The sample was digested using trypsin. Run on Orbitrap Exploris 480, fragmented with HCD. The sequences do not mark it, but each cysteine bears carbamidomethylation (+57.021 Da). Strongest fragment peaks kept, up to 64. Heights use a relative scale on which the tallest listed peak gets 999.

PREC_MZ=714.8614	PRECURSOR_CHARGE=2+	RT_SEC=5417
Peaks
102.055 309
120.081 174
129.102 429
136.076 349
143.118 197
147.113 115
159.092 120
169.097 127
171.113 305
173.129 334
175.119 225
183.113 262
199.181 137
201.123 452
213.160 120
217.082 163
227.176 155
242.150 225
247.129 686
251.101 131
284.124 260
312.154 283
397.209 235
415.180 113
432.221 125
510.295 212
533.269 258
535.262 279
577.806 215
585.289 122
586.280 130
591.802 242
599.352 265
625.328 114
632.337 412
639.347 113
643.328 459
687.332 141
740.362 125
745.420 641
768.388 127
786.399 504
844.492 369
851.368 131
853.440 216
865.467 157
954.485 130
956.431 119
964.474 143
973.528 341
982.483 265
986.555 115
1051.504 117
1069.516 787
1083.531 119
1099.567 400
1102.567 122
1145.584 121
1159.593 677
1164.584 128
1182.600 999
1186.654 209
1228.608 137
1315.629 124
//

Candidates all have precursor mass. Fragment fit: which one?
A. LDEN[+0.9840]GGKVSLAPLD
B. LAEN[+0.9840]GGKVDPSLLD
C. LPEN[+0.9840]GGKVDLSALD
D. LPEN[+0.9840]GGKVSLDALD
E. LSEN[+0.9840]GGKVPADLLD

LSEN[+0.9840]GGKVPADLLD, labeled E.

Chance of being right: 98%
Matched peaks: 102.055 E immonium; 169.097 int(PA); 173.129 a2; 183.113 b2-18; 199.181 int(LL-28); 201.123 b2; 217.082 int(SE); 227.176 int(LL); 247.129 y2; 284.124 int(PAD); 312.154 b3-18; 397.209 int(PADL); 510.295 int(PADLL); 535.262 b11^2; 591.802 b12^2; 639.347 b13-18^2; 643.328 y6; 687.332 b7; 768.388 b8-18; 786.399 b8; 954.485 b10; 1051.504 b11-18; 1069.516 b11; 1099.567 y11; 1164.584 b12-18; 1182.600 b12; 1228.608 y12; 1315.629 y13